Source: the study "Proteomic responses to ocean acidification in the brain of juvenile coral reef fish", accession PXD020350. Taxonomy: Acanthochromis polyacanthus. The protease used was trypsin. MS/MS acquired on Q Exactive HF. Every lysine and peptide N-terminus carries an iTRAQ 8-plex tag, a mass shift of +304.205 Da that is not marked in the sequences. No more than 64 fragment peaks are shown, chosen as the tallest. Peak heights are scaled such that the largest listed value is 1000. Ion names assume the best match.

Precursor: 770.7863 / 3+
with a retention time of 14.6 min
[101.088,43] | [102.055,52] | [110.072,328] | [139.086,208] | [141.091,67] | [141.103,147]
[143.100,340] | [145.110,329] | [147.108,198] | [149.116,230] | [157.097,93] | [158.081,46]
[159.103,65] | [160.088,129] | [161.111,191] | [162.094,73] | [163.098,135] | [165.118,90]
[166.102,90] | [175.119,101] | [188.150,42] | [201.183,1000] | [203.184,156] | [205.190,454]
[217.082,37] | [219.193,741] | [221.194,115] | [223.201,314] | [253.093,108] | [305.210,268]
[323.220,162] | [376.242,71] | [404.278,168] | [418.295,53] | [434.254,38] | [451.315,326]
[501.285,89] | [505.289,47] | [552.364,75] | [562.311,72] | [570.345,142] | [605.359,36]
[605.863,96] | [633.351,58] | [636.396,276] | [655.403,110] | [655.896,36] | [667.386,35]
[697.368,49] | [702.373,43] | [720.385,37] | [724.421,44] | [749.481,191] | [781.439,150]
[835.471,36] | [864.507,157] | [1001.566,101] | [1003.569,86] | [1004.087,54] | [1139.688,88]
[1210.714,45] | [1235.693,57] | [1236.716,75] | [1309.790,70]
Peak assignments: 451.315 (y1 +K) | 636.396 (y3 +GQ) | 749.481 (y4 +I) | 864.507 (y5 +D) | 1001.566 (y6 +H) | 501.285 (y6^2) | 404.278 (b1 +V) | 1139.688 (b5) | 570.345 (b5^2) | 1210.714 (b6 +A) | 605.863 (b6^2) | 1309.790 (b7 +V) | 655.403 (b7^2) | 781.439 (b9^2 +HD) | 110.072 (imm(H)) | 305.210 (whole tag)
Possible peptides:
  VKTSDAVHDIGQK (99%)
Calculated monoisotopic mass: 2309.3471 Da; Explained intensity: 28%; Bonds covered: 8 of 12; Observed mass: 2309.337 Da